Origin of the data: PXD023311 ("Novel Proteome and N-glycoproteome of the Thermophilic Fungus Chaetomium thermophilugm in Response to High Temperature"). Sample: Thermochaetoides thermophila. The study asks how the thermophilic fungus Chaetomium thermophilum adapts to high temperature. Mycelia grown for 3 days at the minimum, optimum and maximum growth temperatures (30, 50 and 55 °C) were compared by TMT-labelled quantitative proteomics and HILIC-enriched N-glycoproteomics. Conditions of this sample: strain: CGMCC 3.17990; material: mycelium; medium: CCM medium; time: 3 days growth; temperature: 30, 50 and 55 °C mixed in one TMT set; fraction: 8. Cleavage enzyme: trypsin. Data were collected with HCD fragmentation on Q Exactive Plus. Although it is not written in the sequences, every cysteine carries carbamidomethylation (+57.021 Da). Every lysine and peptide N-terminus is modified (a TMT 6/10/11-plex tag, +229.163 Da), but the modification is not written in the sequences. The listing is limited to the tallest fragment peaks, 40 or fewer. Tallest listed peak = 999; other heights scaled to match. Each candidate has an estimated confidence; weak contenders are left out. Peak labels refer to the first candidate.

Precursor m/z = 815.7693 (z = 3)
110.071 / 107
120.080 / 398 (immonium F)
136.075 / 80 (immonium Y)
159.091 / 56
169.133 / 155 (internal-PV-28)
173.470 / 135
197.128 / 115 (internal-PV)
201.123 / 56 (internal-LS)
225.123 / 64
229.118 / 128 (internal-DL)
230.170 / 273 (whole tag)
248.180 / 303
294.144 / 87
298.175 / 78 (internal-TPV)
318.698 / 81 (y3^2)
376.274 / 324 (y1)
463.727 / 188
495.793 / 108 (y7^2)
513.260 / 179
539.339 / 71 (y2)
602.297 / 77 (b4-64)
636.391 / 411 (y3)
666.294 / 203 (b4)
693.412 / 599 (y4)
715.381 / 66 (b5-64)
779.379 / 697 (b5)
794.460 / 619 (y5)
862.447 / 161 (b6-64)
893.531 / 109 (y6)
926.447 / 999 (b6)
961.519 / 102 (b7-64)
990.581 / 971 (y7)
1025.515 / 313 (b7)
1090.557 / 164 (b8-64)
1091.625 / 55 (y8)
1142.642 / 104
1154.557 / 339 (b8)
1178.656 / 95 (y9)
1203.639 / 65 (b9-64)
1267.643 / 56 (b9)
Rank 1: M[+15.9949]SSDLFVELSTPVTGPYK
Match probability: 99%
PTMs: oxidation on M1; Theoretical neutral mass: 2444.2915 Da; Bond coverage: 14 of 17; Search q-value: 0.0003; Organism: Chaetomium thermophilum; Neutral mass: 2444.286 Da